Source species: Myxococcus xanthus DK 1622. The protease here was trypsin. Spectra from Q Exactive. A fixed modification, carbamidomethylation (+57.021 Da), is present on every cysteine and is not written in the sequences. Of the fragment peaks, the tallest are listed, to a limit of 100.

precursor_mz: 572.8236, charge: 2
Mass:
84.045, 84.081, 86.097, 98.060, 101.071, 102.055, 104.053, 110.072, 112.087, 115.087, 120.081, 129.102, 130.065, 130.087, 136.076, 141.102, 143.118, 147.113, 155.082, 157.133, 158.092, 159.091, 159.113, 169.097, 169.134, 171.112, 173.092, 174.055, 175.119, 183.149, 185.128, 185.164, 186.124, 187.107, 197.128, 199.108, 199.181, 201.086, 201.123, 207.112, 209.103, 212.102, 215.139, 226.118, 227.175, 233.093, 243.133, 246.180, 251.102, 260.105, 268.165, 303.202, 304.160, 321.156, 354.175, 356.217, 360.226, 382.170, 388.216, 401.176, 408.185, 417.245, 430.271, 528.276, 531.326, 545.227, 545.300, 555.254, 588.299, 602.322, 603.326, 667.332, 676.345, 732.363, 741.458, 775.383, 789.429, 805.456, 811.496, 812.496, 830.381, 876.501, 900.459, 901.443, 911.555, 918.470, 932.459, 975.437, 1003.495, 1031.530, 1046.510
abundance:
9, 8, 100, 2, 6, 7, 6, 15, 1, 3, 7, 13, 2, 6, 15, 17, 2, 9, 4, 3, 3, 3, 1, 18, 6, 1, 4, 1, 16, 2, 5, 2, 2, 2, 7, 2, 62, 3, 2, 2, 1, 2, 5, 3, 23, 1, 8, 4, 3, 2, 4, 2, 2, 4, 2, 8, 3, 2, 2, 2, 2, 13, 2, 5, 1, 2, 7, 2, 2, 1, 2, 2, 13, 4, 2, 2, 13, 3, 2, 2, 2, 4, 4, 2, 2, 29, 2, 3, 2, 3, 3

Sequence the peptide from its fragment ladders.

Charge 2+ and m/z 572.8236 put the neutral mass of the precursor at 1143.633 Da.

y series | from C-terminus | start H2O + H+ (19.018):
y1 147.113: +128.095 = K
y2 246.180: +99.067 = V
y3 303.202: +57.022 = G
y4 360.226: +57.024 = G
y5 417.245: +57.019 = G
y6 545.300: +128.055 = Q
y7 676.345: +131.045 = M
y8 789.429: +113.084 = L/I
y9 918.470: +129.041 = E
Last y ion to whole peptide (MH+): 226.17 = perhaps L/I + L/I

b series, N-terminal end first, starting from the mass of a proton (1.007):
b2 227.175: +226.168 = perhaps L/I + L/I
b3 356.217: +129.042 = E

These singly charged ions give only part of the sequence: [226.168]ELMQGGGVK. Read L as L or I.

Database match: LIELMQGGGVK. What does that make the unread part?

The gap of 226.168 is LI, calculated 226.168.
Its calculated mass is 1143.632 Da, and the precursor gives 1143.633.

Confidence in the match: very high, 99%
Fragment annotation:
147.113,y1+
246.180,y2+
303.202,y3+
360.226,y4+
417.245,y5+
545.300,y6+
676.345,y7+
789.429,y8+
918.470,y9+
227.175,b2+
356.217,b3+
129.102,y1-H2O+
130.087,y1-NH3+
528.276,y6-NH3+
900.459,y9-H2O+
901.443,y9-NH3+
199.181,a2+
215.139,internal IE-CO
243.133,internal IE
260.105,internal MQ
84.045,imm. E-H2O
84.081,imm. K-NH3
86.097,imm. L/I
101.071,imm. Q
102.055,imm. E
104.053,imm. M